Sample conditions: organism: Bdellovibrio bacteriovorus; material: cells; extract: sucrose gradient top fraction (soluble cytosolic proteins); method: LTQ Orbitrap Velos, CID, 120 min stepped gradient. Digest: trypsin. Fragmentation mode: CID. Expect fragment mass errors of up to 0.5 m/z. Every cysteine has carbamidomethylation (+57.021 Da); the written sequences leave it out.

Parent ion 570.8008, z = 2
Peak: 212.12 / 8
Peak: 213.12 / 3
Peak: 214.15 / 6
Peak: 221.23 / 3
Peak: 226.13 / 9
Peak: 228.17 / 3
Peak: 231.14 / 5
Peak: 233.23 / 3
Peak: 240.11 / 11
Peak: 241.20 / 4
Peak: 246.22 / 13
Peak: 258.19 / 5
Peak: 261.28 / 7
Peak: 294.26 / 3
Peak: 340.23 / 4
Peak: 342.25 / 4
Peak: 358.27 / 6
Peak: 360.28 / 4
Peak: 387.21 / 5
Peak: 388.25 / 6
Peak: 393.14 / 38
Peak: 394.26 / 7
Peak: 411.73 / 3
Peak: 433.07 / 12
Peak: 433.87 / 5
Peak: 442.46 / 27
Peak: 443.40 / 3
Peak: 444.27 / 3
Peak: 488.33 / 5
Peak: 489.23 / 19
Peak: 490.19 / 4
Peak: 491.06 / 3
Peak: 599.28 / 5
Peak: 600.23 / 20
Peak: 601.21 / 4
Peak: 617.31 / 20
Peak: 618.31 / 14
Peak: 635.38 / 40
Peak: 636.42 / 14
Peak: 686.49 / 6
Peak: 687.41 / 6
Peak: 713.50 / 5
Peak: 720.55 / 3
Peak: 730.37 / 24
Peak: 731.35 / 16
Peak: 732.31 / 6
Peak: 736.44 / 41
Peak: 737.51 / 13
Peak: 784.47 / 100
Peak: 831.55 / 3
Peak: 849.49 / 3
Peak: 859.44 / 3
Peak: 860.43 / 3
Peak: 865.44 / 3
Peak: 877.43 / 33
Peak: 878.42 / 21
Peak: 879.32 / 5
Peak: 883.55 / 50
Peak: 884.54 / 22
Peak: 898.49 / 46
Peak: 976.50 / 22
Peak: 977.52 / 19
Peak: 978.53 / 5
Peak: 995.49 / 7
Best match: QEFTELFVK (prob. 99%)
Modifications: none
Formula: C54H81N11O16
Calculated mass: 1139.5863 Da
Precursor mass error: +0.7 ppm
Bonds covered: 5 of 8
Order not shown by the fragments: Q1-E2, E5-L6, V8-K9
Fragment assignments: 883.55: y7 | 736.44: y6 | 635.38: y5 | 393.14: y3 | 877.43: b7-18 | 442.46: y7^2+ | 730.37: b6-18 | 884.54: y7 isotope | 976.50: b8-18 | 617.31: b5-18 | 489.23: b4-17 | 636.42: y5 isotope | 737.51: y6 isotope | 246.22: y2 | 240.11: b2-18 | 995.49: y8-17 | 394.26: y3 isotope | 388.25: b3-17 | 387.21: b3-18 | 258.19: b2 | 490.19: b4-17 isotope | 228.17: y2-18 | 865.44: y7-18